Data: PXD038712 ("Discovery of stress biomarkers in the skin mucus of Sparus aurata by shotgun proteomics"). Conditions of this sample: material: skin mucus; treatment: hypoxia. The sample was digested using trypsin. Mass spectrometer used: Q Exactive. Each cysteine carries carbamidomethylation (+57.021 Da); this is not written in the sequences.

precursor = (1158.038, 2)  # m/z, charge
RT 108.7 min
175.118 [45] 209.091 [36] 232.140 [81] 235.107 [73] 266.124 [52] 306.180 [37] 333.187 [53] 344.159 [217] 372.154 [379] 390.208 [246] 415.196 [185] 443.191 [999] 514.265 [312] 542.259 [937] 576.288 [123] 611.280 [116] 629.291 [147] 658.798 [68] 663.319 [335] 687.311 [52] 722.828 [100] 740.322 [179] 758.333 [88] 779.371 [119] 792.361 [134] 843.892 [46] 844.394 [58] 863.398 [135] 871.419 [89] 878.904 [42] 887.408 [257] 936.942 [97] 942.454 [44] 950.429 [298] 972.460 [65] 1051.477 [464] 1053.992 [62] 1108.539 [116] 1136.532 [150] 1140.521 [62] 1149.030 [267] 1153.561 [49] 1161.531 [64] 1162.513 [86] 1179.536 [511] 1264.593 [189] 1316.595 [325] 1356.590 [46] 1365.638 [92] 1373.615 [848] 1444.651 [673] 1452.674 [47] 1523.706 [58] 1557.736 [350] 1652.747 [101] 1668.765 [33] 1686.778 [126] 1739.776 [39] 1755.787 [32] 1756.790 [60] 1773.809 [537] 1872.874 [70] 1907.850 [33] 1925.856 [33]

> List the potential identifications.
(pyro)-QPYAVSELAGHQTSAESWGTGR
Reliability: 99%

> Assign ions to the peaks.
[(175.118, "y1"), (209.091, "b2"), (232.140, "y2"), (235.107, "int(YA)"), (266.124, "int(HQ)"), (333.187, "y3"), (344.159, "a3"), (372.154, "b3"), (390.208, "y4"), (415.196, "a4"), (443.191, "b4"), (514.265, "a5"), (542.259, "b5"), (576.288, "y5"), (611.280, "b6-H2O"), (629.291, "b6"), (658.798, "y12++"), (663.319, "y6"), (687.311, "y13++"), (722.828, "y14++"), (740.322, "b7-H2O"), (758.333, "b7"), (779.371, "y15++"), (792.361, "y7"), (843.892, "y16++"), (844.394, "y16++ M+1"), (863.398, "y8"), (871.419, "b8"), (887.408, "y17++"), (936.942, "y18++"), (942.454, "b9"), (950.429, "y9"), (972.460, "y19++"), (1051.477, "y10"), (1053.992, "y20++"), (1108.539, "a11"), (1136.532, "b11"), (1149.030, "precursor-H2O++"), (1161.531, "y11-H2O"), (1162.513, "y11-NH3"), (1179.536, "y11"), (1264.593, "b12"), (1316.595, "y12"), (1356.590, "y13-NH3"), (1365.638, "b13"), (1373.615, "y13"), (1444.651, "y14"), (1452.674, "b14"), (1523.706, "b15"), (1557.736, "y15"), (1652.747, "b16"), (1668.765, "y16-H2O"), (1686.778, "y16"), (1739.776, "b17"), (1755.787, "y17-H2O"), (1756.790, "y17-NH3"), (1773.809, "y17"), (1872.874, "y18"), (1907.850, "b18-H2O"), (1925.856, "b18")]

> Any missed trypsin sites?
Count: 0.